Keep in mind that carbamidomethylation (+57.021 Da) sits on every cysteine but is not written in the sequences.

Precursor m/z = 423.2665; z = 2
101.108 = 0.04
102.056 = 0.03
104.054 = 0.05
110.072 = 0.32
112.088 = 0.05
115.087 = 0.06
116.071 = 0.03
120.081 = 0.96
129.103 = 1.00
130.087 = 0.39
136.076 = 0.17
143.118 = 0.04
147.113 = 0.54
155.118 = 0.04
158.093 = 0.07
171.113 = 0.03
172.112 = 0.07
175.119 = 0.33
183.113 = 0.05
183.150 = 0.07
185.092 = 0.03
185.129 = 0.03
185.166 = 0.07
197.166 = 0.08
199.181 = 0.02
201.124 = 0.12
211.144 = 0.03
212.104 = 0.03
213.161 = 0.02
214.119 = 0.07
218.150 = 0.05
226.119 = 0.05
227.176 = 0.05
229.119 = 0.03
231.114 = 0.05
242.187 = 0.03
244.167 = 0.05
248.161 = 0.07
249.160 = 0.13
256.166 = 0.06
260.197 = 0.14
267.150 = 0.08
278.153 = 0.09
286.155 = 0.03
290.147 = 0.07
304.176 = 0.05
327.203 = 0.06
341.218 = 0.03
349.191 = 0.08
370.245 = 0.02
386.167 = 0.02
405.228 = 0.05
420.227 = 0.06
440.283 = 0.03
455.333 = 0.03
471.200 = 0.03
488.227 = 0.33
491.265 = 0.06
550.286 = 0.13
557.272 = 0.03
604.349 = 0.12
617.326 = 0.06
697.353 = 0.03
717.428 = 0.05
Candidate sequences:
  KLLAAAMK | 0.99
Formula: C38H72N10O9S
Theoretical neutral mass: 844.5204 Da
Mass error: -2.4 ppm
Share of listed intensity explained: 38%
Backbone bonds with an ion: 7 of 7
Source protein: Small ribosomal subunit protein uS4m (NAM9, Q7SA90)
Position in protein: 207-214
Protein's organism: Neurospora crassa
Ions assigned:
a1	101.108
Imm-M	104.054
y1-H2O	129.103
y1-NH3	130.087
y1	147.113
int AAA	214.119
b2	242.187
int LAA	256.166
y2	278.153
int LAAA	327.203
y3	349.191
y4	420.227
y5	491.265
y6	604.349
y7	717.428

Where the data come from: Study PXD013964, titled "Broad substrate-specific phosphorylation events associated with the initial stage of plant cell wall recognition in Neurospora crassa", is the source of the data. Sample origin: Neurospora crassa. Proteins were subjected to digestion with trypsin. Acquired on Q Exactive.